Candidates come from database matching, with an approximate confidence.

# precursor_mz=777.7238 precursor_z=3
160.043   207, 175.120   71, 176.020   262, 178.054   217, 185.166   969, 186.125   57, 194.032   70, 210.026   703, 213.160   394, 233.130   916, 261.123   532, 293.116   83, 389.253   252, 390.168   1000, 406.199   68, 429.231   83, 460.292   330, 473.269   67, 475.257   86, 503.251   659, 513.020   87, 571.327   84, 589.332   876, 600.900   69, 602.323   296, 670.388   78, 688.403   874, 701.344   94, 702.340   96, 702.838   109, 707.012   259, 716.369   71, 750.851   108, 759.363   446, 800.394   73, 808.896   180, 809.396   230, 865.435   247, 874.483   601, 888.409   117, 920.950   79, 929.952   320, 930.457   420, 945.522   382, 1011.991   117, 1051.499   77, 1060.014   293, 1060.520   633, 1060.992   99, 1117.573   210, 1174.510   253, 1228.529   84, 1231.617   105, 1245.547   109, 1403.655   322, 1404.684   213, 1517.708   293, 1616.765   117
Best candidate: LVPYEIVNGDNGDAWVEAGGKK
Confidence in the match: confident, 99%
Runners-up: n/a
Modifications: none; Calculated mass: 2330.1543 Da; Explained intensity: 82%; Residues whose order the peaks leave open: L1-V2, P3-Y4, G9-D10, G12-D13, G19-K22
Ion assignments:
160.043   207 (?), 175.120   71 (?), 176.020   262 (?), 178.054   217 (?), 185.166   969 (a_2), 186.125   57 (int. GK), 194.032   70 (?), 210.026   703 (?), 213.160   394 (b_2), 233.130   916 (int. PY-CO), 261.123   532 (int. PY), 293.116   83 (int. YE), 389.253   252 (y_4), 390.168   1000 (int. PYE), 406.199   68 (int. YEI), 429.231   83 (y_8-NH3++), 460.292   330 (y_5), 473.269   67 (y_9++), 475.257   86 (?), 503.251   659 (int. PYEI), 513.020   87 (?), 571.327   84 (y_6-H2O), 589.332   876 (y_6), 600.900   69 (?), 602.323   296 (b_5), 670.388   78 (y_7-H2O), 688.403   874 (y_7), 701.344   94 (?), 702.340   96 (y_14++), 702.838   109 (y_14++ iso1), 707.012   259 (y_20+++), 716.369   71 (int. PYEIVN), 750.851   108 (y_15-NH3++), 759.363   446 (y_15++), 800.394   73 (?), 808.896   180 (y_16++), 809.396   230 (y_16++ iso1), 865.435   247 (y_17++), 874.483   601 (y_8), 888.409   117 (?), 920.950   79 (y_18-H2O++), 929.952   320 (y_18++), 930.457   420 (y_18++ iso1), 945.522   382 (y_9), 1011.991   117 (?), 1051.499   77 (y_20-NH3++), 1060.014   293 (y_20++), 1060.520   633 (y_20++ iso1), 1060.992   99 (?), 1117.573   210 (y_11), 1174.510   253 (?), 1228.529   84 (?), 1231.617   105 (y_12), 1245.547   109 (?), 1403.655   322 (y_14), 1404.684   213 (?), 1517.708   293 (y_15), 1616.765   117 (y_16)

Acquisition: The proteins were cleaved with trypsin. Spectrometer: Q Exactive.